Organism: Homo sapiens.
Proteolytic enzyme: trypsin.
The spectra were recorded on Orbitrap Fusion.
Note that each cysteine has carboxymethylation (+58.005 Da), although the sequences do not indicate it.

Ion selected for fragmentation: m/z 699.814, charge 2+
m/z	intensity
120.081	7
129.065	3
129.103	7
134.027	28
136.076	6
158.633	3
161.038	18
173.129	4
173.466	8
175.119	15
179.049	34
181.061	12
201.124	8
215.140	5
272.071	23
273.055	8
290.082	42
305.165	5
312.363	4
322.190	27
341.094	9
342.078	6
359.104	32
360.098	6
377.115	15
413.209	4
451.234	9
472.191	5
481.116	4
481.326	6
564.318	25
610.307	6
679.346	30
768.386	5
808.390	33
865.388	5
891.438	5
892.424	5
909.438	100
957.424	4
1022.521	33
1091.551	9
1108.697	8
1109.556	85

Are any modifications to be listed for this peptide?
No, there is none to report.

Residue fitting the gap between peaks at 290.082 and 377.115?
The two peaks differ by 87.033; this matches serine (S), residue mass 87.032.

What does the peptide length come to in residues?
11 amino acid residues.

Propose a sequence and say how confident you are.
CQSLTEDLEFR
Probability: 99%

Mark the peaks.
| m/z | ion |
|---|---|
| 120.081 | imm F |
| 134.027 | a1 |
| 173.129 | int SL-CO |
| 175.119 | y1 |
| 201.124 | int SL |
| 215.140 | int LT |
| 272.071 | b2-H2O |
| 273.055 | b2-NH3 |
| 290.082 | b2 |
| 305.165 | y2-NH3 |
| 322.190 | y2 |
| 359.104 | b3-H2O |
| 377.115 | b3 |
| 451.234 | y3 |
| 472.191 | b4-H2O |
| 564.318 | y4 |
| 610.307 | y10-H2O++ |
| 679.346 | y5 |
| 808.390 | y6 |
| 909.438 | y7 |
| 1022.521 | y8 |
| 1091.551 | y9-H2O |
| 1109.556 | y9 |

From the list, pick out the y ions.
y1, y2, y3, y4, y5, y6, y7, y8 and y9.

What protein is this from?
Lamin-B1 (LMNB1, P20700), residues 198 to 208.

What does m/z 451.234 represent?
m/z 451.234 is assigned as y3, that is, the last 3 residues (EFR), charge 1+.

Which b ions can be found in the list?
b2 and b3.